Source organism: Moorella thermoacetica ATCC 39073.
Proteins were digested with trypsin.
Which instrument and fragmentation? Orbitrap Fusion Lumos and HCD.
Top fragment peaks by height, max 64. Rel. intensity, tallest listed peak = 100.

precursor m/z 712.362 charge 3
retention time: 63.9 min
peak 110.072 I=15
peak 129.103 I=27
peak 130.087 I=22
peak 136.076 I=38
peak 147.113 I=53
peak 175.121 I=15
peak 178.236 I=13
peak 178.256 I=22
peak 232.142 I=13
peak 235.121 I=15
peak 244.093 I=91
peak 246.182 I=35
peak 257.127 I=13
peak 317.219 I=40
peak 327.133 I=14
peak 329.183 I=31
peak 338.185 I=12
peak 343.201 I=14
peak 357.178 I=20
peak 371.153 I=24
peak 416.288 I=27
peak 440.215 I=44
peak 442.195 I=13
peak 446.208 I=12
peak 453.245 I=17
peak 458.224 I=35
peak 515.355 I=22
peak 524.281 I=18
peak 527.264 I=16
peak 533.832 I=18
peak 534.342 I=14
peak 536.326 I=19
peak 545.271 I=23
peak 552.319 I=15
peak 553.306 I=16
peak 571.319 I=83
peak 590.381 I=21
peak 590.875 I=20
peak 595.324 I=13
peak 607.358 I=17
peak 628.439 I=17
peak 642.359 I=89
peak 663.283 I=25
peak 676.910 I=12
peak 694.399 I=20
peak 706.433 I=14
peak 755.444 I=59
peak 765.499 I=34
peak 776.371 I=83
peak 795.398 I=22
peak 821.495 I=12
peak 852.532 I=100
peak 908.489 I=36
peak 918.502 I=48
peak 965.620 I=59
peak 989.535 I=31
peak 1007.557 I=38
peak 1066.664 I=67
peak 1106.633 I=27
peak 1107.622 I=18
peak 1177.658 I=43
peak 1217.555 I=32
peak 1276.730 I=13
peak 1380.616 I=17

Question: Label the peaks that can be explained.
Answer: 175.121 y1, 232.142 y2, 571.319 y5, 642.359 y6, 755.444 y7, 918.502 y8, 989.535 y9, 235.121 b2, 663.283 b7, 776.371 b8, 1217.555 b13, 1380.616 b14, 553.306 y5-H2O, 442.195 internal PSGEA, 110.072 immonium H, 136.076 immonium Y

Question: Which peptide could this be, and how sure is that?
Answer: HPGEAGNLPSGEAYIAPLEGR (good)